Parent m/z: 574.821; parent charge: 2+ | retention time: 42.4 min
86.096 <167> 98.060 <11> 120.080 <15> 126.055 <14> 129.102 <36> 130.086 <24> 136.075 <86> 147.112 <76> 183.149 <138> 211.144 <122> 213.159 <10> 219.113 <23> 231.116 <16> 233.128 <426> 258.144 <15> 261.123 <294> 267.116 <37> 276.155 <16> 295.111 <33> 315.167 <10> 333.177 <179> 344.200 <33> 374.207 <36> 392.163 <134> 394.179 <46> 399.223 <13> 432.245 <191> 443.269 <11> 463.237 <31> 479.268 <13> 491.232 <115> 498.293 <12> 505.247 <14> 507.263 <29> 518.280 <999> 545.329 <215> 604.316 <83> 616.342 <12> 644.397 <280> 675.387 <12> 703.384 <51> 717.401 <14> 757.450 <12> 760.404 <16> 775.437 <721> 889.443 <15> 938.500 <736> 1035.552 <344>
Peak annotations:
- 147.112: y1 +K
- 276.155: y2 +E
- 333.177: y3 +G
- 432.245: y4 +V
- 545.329: y5 +I
- 644.397: y6 +V
- 775.437: y7 +M
- 938.500: y8 +Y
- 1035.552: y9 +P
- 518.280: y9²⁺
- 211.144: b2 +IP
- 374.207: b3 +Y
- 505.247: b4 +M
- 604.316: b5 +V
- 717.401: b6 +I
- 129.102: y1-H2O
- 130.086: y1-NH3
- 258.144: y2-H2O
- 315.167: y3-H2O
- 183.149: a2
- 213.159: internal VI
- 231.116: internal MV
- 233.128: internal PY-CO
- 261.123: internal PY
- 267.116: internal YM-CO
- 295.111: internal YM
- 344.200: internal MVI
- 392.163: internal PYM
- 394.179: internal YMV
- 399.223: internal IVGE
- 443.269: internal MVIV
- 491.232: internal PYMV
- 507.263: internal YMVI
- 703.384: internal PYMVIV
- 86.096: immonium L/I
- 136.075: immonium Y
Candidates, best first:
1. IPYMVIVGEK (almost certain)
Modified residues: none
Chemical formula: C54H89N11O14S
Monoisotopic mass: 1147.6311 Da
Explained intensity: 97%
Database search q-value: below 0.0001
Protein: Threonine--tRNA ligase (thrS, A0A0S3UHV0)
Observed mass: 1147.627 Da

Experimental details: Taxonomy: Prevotella intermedia ATCC 25611 = DSM 20706. Recorded for this sample: strain: ATCC 25611. The sample was digested using trypsin. Measured on Orbitrap Fusion Lumos.